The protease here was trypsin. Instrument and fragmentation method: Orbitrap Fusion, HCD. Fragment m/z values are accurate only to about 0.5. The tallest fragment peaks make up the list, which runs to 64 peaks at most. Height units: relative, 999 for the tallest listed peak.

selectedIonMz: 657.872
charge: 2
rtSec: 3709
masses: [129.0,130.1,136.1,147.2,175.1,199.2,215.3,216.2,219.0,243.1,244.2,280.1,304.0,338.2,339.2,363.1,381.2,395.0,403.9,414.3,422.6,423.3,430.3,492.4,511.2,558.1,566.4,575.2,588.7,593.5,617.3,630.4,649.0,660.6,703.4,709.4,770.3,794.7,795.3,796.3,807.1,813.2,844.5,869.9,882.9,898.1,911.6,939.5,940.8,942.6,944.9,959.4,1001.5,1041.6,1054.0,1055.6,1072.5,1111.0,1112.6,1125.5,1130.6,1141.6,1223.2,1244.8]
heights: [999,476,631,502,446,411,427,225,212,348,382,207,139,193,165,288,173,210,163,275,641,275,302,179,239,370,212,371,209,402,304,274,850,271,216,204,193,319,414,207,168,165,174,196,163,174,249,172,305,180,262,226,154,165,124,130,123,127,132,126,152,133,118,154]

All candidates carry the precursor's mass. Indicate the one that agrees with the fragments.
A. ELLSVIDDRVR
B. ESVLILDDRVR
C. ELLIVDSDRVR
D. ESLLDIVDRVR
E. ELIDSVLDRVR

E (ELIDSVLDRVR). The b and y ion matches total 9 for A, 6 for B, 9 for C, 6 for D and 11 for E.

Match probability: 99%
Peak annotations: y(1) at 175.1, y(3) at 430.3, y(7) at 844.5, y(7)^2 at 422.6, y(8) at 959.4, y(9) at 1072.5, y(10)^2 at 593.5, b(2) at 243.1, b(5) at 558.1, b(7) at 770.3, b(9) at 1041.6, y(8)-NH3 at 942.6, y(9)-NH3 at 1055.6, b(3)-H2O at 338.2, a(2) at 215.3, prec-H2O^2 at 649.0